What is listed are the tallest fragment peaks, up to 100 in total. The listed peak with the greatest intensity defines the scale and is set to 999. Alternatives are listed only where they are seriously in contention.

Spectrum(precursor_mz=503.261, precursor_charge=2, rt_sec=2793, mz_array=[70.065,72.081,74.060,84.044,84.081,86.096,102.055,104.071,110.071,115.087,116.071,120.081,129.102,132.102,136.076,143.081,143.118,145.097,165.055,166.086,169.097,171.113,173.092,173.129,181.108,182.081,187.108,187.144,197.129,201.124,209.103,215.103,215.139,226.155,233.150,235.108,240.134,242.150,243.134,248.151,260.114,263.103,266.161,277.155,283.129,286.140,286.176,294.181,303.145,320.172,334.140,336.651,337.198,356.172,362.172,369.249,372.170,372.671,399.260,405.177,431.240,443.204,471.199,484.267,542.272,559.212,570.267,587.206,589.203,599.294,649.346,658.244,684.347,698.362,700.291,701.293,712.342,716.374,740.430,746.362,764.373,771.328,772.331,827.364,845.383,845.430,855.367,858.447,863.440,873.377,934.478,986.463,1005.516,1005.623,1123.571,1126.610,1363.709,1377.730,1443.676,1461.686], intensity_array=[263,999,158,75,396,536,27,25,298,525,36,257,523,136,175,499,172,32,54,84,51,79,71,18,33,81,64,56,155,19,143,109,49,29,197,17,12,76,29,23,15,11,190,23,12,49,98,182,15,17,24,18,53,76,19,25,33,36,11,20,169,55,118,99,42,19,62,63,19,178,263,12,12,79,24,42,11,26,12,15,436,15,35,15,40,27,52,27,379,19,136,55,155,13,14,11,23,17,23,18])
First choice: AAVDFAHKF
Confidence: firm
Mods: none; Chemical formula: C48H68N12O12; Intensity explained: 60%; Protein's organism: Homo sapiens; Observed mass: 1004.507 Da; Residues the ladder does not order: F5-A6
Peaks accounted for:
| m/z | ion |
|---|---|
| 166.086 | y_1 |
| 294.181 | y_2 |
| 431.240 | y_3 |
| 649.346 | y_5 |
| 764.373 | y_6 |
| 863.440 | y_7 |
| 934.478 | y_8 |
| 143.081 | b_2 |
| 242.150 | b_3 |
| 712.342 | b_7 |
| 277.155 | y_2-NH3 |
| 484.267 | y_4-H2O |
| 746.362 | y_6-H2O |
| 845.430 | y_7-H2O |
| 115.087 | a_2 |
| 684.347 | a_7 |
| 1005.516 | parent |
| 143.118 | internal AV-CO |
| 171.113 | internal AV |
| 181.108 | internal AH-CO |
| 187.108 | internal VD-CO |
| 209.103 | internal AH |
| 215.103 | internal VD |
| 235.108 | internal DF-CO |
| 263.103 | internal DF |
| 266.161 | internal HK |
| 286.140 | internal AVD |
| 334.140 | internal DFA |
| 337.198 | internal AHK |
| 356.172 | internal FAH |
| 362.172 | internal VDF |
| 471.199 | internal DFAH |
| 72.081 | imm V |
| 84.081 | imm K-NH3 |
| 110.071 | imm H |
| 120.081 | imm F |

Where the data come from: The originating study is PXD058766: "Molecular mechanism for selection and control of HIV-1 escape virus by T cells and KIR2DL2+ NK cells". The study covers Homo sapiens and Human immunodeficiency virus 1. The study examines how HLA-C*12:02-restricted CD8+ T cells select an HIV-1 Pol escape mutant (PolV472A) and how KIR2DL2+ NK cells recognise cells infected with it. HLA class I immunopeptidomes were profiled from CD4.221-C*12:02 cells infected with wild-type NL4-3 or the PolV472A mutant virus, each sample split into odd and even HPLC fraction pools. Experimental condition: strain: CD4.221-C*12:02; material: B lymphoblastoid cells; treatment: HIV-1 NL4-3 PolV472A infection; genotype: virus Pol V472A mutant; time: 3 days post infection; extract: HLA class I peptides (W6/32 immunoprecipitation); fraction: even fraction pool. Which protease was used? None; the peptides were measured undigested. The instrument used was Q Exactive HF.